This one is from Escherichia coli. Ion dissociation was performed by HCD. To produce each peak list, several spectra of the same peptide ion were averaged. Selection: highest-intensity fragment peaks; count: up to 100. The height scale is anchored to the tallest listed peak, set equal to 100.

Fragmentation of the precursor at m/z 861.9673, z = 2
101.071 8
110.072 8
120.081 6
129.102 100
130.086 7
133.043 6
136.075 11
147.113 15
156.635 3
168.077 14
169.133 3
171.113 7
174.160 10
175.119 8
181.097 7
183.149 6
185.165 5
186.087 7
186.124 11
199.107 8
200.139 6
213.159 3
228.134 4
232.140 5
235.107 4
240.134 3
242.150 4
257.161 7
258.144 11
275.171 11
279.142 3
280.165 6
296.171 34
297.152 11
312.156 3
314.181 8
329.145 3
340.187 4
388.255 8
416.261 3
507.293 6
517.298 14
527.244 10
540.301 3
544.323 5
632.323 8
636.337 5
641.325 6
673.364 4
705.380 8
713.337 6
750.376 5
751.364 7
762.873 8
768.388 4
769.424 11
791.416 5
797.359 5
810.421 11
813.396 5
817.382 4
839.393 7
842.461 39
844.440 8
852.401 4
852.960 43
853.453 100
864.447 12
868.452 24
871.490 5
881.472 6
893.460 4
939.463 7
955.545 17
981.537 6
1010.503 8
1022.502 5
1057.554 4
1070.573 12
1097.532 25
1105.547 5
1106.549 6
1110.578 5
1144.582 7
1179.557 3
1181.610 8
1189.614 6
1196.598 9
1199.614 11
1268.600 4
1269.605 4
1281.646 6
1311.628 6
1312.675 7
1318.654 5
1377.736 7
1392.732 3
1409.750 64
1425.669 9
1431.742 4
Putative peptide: QGKPLEDLPLS[Formyl]ELQK, near certain, 99%
Mods: formylation on S11; Molecular formula: C76H127N19O26; Matched intensity: 63%; Protein: Argininosuccinate lyase (argH, P11447); Stretches of unproven order: Q1-G2, P4-L5, P9-L10
Assigned peaks:
ion	m/z
a1	101.071
y1-H2O	129.102
y1-NH3	130.086
y1	147.113
b2-H2O	168.077
b2	186.087
internal-GK	186.124
internal-LQ	242.150
y2-H2O	257.161
y2-NH3	258.144
y2	275.171
b3-H2O	296.171
b3-NH3	297.152
b3	314.181
internal-PLE	340.187
y3	388.255
b5-NH3	507.293
y4	517.298
y5	632.323
b6-NH3	636.337
y12^2	705.380
b7-H2O	750.376
b7-NH3	751.364
b7	768.388
y13^2	769.424
y7	842.461
p-H2O^2	852.960
p-NH3^2	853.453
b8-NH3	864.447
b8	881.472
y8	955.545
y9	1070.573
y10-H2O	1181.610
b11-NH3	1189.614
y10	1199.614
b12-NH3	1318.654
y12-NH3	1392.732
y12	1409.750
b13-NH3	1431.742